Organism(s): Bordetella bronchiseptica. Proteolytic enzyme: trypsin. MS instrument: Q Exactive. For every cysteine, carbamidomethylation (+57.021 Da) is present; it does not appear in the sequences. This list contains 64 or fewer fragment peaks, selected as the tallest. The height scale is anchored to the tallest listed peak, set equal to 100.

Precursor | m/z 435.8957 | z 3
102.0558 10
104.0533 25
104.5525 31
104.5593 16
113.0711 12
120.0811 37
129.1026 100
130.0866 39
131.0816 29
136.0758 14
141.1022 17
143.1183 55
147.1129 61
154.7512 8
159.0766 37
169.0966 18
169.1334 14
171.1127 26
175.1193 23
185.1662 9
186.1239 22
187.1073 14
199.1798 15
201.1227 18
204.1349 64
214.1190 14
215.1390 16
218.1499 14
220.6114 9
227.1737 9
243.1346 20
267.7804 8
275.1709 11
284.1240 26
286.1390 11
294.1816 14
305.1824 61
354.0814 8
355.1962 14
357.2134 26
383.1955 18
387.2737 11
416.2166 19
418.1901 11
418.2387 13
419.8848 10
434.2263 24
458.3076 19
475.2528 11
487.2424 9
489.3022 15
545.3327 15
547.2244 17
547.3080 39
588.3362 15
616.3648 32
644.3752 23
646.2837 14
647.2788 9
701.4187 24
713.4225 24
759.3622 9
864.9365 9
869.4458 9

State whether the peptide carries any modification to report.
Nope.

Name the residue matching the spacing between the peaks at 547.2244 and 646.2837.
The match is valine (V): gap 99.0593, residue mass 99.0684.

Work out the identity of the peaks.
Imm-E 102.0558; Imm-M 104.0533; y1-H2O 129.1026; y1-NH3 130.0866; y1 147.1129; y2-H2O 186.1239; y2-NH3 187.1073; y2 204.1349; y3 305.1824; y4-H2O 416.2166; y4 434.2263; b5 547.2244; y5 547.3080; b6 646.2837; b7 759.3622

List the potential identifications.
MDKGDVIIETGK [99%]

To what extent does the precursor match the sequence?
We calculate m/z 435.8955, so the error is +0.5 ppm.

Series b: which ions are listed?
b5, b6 and b7.

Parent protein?
Transcription termination/antitermination protein NusA (nusA, A0ABR4RBE2), residues 148 to 159.

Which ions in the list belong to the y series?
y1, y2, y3, y4 and y5.